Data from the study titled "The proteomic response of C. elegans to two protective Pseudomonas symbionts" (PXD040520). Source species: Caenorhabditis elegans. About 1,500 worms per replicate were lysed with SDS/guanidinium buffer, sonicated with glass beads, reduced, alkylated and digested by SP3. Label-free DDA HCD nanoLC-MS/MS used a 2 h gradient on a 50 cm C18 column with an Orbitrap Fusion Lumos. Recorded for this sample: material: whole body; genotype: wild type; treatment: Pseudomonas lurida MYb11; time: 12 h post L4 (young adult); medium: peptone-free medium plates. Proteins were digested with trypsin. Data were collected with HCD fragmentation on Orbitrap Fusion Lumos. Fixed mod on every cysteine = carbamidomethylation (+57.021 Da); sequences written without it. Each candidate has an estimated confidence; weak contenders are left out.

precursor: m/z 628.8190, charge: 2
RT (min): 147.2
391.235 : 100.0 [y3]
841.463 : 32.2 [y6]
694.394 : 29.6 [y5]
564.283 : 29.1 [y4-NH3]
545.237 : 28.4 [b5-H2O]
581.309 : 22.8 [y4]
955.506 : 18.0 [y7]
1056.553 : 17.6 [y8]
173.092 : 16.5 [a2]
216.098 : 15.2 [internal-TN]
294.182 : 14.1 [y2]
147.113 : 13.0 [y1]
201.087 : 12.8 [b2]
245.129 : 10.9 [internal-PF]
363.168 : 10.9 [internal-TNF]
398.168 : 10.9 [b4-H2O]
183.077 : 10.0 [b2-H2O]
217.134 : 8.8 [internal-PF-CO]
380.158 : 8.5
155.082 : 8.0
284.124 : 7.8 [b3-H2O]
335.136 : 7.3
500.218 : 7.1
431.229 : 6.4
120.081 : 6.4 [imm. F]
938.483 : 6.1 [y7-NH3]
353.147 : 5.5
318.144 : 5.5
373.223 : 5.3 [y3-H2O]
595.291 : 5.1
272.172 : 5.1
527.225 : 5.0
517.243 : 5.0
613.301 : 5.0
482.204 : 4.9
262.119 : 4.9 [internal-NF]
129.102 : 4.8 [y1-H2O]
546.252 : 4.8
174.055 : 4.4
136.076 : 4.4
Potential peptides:
  EATNFLW[Trp->Kynurenin]PFK (90%)
Formula: C61H85N13O16 | Calculated mass: 1255.6237 Da | Share of listed intensity explained: 83% | Bond coverage: 8 of 9 | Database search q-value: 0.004 | Precursor neutral mass: 1255.623 Da